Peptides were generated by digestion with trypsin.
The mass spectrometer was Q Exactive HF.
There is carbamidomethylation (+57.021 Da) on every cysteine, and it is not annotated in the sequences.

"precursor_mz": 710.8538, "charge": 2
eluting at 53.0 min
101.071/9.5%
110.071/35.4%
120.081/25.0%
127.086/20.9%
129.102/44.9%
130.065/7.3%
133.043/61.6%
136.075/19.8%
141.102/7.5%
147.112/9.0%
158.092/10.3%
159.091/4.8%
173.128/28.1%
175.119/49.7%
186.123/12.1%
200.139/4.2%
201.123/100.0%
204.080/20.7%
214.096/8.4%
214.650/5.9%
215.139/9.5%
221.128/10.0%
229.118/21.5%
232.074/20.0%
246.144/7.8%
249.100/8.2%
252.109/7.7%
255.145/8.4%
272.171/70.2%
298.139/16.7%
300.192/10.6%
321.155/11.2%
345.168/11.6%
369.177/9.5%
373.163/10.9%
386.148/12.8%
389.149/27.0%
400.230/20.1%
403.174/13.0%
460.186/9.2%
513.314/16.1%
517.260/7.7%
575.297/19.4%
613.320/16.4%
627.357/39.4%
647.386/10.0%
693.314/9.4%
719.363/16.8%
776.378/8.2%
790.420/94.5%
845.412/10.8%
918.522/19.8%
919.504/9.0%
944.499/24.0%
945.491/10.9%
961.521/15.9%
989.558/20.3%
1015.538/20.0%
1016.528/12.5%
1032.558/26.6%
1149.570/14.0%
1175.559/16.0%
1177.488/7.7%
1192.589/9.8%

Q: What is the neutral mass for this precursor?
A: Evaluating 2 × (m/z − 1.00728) gives 1419.693 Da.

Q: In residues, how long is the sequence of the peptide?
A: Length: 11 residues.

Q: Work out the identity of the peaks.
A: 175.119 = y1 +R; 272.171 = y2 +P; 400.230 = y3 +Q; 513.314 = y4 +L; 627.357 = y5 +N; 790.420 = y6 +Y; 961.521 = y7 +K[Carbamyl]; 1032.558 = y8 +A; 1192.589 = y9 +C; 229.118 = b2 +DI; 389.149 = b3 +C; 460.186 = b4 +A; 158.092 = y1-NH3; 255.145 = y2-NH3; 944.499 = y7-NH3; 1015.538 = y8-NH3; 1175.559 = y9-NH3; 201.123 = a2; 204.080 = CA-CO internal; 232.074 = CA internal; 403.174 = CAK[Carbamyl] internal; 101.071 = imm. Q; 133.043 = imm. C(cam); 136.075 = imm. Y

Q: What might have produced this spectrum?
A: DICAK[Carbamyl]YNLQPR
Chance of being right: 90%

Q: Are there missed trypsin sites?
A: No missed cleavages.

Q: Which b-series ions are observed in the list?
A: b2, b3 and b4.

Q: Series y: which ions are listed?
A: y1, y2, y3, y4, y5, y6, y7, y8 and y9.

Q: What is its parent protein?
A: Arginine kinase (DPMN_045310, A0A9D4I1A3), residues 352 to 362.